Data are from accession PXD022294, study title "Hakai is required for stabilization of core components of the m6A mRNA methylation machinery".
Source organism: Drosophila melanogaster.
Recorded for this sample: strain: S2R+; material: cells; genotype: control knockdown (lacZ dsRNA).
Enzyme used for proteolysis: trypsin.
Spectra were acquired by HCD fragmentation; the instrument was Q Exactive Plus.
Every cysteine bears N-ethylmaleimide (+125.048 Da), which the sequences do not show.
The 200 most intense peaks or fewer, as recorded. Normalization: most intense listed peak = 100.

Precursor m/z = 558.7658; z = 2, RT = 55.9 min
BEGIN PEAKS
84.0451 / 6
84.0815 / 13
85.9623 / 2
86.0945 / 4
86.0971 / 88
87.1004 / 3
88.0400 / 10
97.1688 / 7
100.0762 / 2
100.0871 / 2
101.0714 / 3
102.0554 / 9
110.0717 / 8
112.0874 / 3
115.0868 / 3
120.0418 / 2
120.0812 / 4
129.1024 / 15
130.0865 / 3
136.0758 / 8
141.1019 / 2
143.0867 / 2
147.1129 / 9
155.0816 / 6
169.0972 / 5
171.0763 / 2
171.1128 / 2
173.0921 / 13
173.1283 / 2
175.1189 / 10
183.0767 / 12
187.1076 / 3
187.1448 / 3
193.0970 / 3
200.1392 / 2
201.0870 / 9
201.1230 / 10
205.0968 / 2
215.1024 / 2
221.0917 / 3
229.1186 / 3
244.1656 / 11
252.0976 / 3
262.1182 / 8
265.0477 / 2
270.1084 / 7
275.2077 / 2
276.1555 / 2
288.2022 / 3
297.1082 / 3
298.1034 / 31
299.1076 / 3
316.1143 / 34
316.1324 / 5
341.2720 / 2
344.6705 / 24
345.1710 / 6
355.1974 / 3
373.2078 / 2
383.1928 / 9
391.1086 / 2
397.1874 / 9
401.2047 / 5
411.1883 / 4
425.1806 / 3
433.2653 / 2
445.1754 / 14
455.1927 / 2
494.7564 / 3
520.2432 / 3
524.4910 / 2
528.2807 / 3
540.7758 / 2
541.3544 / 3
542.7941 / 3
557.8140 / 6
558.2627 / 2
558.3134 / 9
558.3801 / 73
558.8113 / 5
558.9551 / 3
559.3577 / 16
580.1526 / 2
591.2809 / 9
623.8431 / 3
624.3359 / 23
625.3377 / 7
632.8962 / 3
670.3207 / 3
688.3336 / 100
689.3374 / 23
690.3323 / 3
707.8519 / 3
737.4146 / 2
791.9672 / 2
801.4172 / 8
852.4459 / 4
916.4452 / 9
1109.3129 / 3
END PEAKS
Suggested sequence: EADLPAM[+15.9949]EPK, 99%
Modifications: oxidation on M7; Molecular formula: C47H77N11O18S; Mass error: +0.2 ppm; Intensity explained: 64%; Bonds covered: 8 of 9; Species: Drosophila melanogaster
Matched peaks:
* 147.1129 = y1
* 244.1656 = y2
* 373.2078 = y3
* 520.2432 = y4
* 591.2809 = y5
* 688.3336 = y6
* 344.6705 = y6++
* 801.4172 = y7
* 916.4452 = y8
* 201.0870 = b2
* 316.1143 = b3
* 129.1024 = y1-H2O
* 130.0865 = y1-NH3
* 355.1974 = y3-H2O
* 624.3359 = y6-CH4SO
* 670.3207 = y6-H2O
* 737.4146 = y7-CH4SO
* 852.4459 = y8-CH4SO
* 183.0767 = b2-H2O
* 298.1034 = b3-H2O
* 411.1883 = b4-H2O
* 102.0554 = a1
* 173.0921 = a2
* 141.1019 = internal PA-CO
* 169.0972 = internal PA
* 201.1230 = internal DL-CO
* 229.1186 = internal DL
* 316.1324 = internal PAM[+15.9949]
* 445.1754 = internal PAM[+15.9949]E
* 84.0451 = imm E-H2O
* 84.0815 = imm K-NH3
* 86.0971 = imm L/I
* 88.0400 = imm D
* 87.1004 = imm L/I iso1
* 299.1076 = b3-H2O iso1
* 345.1710 = y6++ iso1
* 625.3377 = y6-CH4SO iso1
* 689.3374 = y6 iso1